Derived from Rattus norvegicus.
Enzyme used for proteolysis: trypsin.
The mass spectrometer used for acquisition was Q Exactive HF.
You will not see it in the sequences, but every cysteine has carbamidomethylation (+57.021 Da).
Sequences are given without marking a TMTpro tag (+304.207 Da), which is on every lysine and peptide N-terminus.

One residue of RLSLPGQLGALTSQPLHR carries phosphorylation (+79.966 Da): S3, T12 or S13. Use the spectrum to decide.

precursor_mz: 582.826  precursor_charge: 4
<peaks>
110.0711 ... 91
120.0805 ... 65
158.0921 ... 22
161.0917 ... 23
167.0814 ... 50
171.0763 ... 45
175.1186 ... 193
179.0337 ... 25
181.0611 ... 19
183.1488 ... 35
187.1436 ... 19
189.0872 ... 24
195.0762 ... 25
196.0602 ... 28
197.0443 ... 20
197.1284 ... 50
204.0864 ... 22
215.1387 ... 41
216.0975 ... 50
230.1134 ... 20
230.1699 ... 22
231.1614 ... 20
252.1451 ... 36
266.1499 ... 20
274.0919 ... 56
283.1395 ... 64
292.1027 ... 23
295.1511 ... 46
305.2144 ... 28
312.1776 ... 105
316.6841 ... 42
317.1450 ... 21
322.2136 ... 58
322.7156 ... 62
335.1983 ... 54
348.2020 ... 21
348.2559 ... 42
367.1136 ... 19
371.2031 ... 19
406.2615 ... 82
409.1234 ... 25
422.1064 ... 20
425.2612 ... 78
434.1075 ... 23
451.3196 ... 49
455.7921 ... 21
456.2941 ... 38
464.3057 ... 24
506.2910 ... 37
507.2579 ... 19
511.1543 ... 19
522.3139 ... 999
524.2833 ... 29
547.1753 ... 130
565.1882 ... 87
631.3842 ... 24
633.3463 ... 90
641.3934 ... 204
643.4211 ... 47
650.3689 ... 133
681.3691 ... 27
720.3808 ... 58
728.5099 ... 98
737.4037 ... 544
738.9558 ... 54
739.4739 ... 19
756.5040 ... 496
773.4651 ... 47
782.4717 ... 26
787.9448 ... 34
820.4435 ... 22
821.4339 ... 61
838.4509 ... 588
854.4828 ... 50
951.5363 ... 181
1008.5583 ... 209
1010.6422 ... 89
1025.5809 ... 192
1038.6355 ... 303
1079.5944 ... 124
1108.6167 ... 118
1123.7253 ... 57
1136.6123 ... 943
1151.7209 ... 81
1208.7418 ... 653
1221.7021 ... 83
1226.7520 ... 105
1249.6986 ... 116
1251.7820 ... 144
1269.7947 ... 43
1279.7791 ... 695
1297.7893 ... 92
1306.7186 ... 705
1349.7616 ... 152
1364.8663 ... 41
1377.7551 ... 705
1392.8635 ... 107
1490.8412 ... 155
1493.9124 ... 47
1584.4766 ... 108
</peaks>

Result: site S3, RLS(ph)LPGQLGALTSQPLHR. S3 fits b7 at 1136.6123, b9 at 1306.7186 and b10 at 1377.7551; the alternative, T12, fails to. On the basis of b7 at 1136.6123, b9 at 1306.7186 and b10 at 1377.7551, the site that fits is S3, not S13.

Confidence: high, 99%
Annotation: {"y1": 175.1186, "y2": 312.1776, "y3": 425.2612, "y4": 522.3139, "y5": 650.3689, "y6": 737.4037, "y7": 838.4509, "y10": 1079.5944, "b1++": 231.1614, "b3++": 371.2031, "b4": 854.4828, "b5": 951.5363, "b6": 1008.5583, "b7": 1136.6123, "b8": 1249.6986, "b9": 1306.7186, "b10": 1377.7551, "b11": 1490.8412, "y1-NH3": 158.0921, "y2-NH3": 295.1511, "y5-NH3": 633.3463, "y6-NH3": 720.3808, "y7-H2O": 820.4435, "b3-H3PO4": 643.4211, "b3-H3PO4++": 322.2136, "b4-H3PO4": 756.5040, "b6-H3PO4++": 455.7921, "b7-H3PO4": 1038.6355, "b8-H3PO4": 1151.7209, "b9-H3PO4": 1208.7418, "b10-H3PO4": 1279.7791, "b11-H3PO4": 1392.8635, "b12-H3PO4": 1493.9124, "a7": 1108.6167, "a8": 1221.7021, "a10": 1349.7616, "internal TS-CO": 161.0917, "internal TS-H2O": 171.0763, "internal LT-CO": 187.1436, "internal TS": 189.0872, "internal LT-H2O": 197.1284, "internal LT": 215.1387, "internal SQ": 216.0975, "internal PGQ": 283.1395, "internal TSQ": 317.1450, "internal PLH": 348.2020, "internal PGQLGA": 524.2833, "imm(H)": 110.0711, "tag ion": 305.2144}